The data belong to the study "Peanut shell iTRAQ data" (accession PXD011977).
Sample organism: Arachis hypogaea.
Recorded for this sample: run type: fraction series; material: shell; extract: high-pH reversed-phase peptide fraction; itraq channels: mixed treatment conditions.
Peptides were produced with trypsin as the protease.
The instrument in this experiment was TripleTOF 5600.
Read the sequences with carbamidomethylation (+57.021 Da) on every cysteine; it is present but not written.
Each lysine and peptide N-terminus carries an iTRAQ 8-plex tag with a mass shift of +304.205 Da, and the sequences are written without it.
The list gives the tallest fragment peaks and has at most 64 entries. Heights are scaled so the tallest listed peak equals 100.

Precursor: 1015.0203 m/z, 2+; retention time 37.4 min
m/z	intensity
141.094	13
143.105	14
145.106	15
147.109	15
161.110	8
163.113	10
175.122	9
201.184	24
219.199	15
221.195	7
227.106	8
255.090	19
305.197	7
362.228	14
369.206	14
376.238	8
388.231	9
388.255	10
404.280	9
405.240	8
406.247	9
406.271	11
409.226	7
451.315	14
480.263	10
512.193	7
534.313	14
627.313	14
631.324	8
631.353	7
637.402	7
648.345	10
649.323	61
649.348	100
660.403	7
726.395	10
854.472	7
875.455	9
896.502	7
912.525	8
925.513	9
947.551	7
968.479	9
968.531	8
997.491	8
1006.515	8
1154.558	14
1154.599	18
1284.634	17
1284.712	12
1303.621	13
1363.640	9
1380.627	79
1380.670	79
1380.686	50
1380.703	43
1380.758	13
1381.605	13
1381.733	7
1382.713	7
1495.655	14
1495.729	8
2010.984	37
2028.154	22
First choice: TQDPEWNQVFAFSR
ID confidence: almost certain
Mods: only the fixed ones | Formula: C85[13C]7H133N24[15N]O27 | Monoisotopic mass: 2028.0008 Da | Error: +12.4 ppm | Matched intensity: 29% | Bonds covered: 9 of 13
Annotation:
y1: 175.122
y3: 409.226
y4: 480.263
b2: 534.313
y5: 627.313
b3-H2O: 631.324
b3: 649.348
y6: 726.395
b5: 875.455
y8: 968.479
y9: 1154.558
b8: 1303.621
y11-NH3: 1363.640
y11: 1380.670